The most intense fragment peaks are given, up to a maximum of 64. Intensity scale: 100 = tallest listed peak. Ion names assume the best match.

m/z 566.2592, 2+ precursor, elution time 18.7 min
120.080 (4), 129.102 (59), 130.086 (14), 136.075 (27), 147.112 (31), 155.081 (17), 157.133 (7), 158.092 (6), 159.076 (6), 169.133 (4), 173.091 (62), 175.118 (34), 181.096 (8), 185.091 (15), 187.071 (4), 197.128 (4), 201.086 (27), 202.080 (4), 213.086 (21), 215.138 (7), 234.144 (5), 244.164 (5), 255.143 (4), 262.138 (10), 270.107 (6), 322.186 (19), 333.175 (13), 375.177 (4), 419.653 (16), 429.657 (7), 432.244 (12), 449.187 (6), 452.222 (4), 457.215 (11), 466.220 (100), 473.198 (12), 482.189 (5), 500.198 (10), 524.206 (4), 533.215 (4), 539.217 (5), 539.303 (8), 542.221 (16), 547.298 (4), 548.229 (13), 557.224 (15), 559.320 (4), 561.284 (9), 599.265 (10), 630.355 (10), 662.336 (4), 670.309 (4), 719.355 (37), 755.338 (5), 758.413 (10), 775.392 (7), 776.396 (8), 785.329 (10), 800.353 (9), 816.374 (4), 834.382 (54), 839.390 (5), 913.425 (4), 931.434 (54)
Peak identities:
- y1 +K, 147.112
- y2 +D, 262.138
- y3 +A, 333.175
- y4 +V, 432.244
- y5 +E, 561.284
- y6 +T, 662.336
- y7 +G, 719.355
- y8 +D, 834.382
- y9 +P, 931.434
- y9++, 466.220
- b2 +AE, 201.086
- y1-H2O, 129.102
- y1-NH3, 130.086
- y8-H2O, 816.374
- y9-H2O, 913.425
- y9-H2O++, 457.215
- a2, 173.091
- internal GT, 159.076
- internal PD-CO, 185.091
- internal AD, 187.071
- internal PD, 213.086
- internal PDG, 270.107
- internal PDGTE, 500.198
- internal PDGTEV, 599.265
Candidate: AEPDGTEVADK, almost certain, 99%
Mods: none | Monoisotopic mass: 1130.5091 Da | Explained intensity: 62% | Bonds covered: 9 of 10 | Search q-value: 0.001 | Precursor neutral mass: 1130.504 Da | Residues the ladder does not order: A1-E2

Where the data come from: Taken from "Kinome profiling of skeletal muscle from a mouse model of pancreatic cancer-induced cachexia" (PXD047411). Sample organism: Mus musculus. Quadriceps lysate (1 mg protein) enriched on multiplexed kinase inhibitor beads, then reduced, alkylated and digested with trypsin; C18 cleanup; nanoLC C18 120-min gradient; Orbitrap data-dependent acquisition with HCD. Recorded for this sample: strain: C57BL/6J; material: quadriceps muscle; extract: multiplexed kinase inhibitor bead enrichment. Digestion enzyme: trypsin. Fragmentation: HCD; instrument: Q Exactive HF.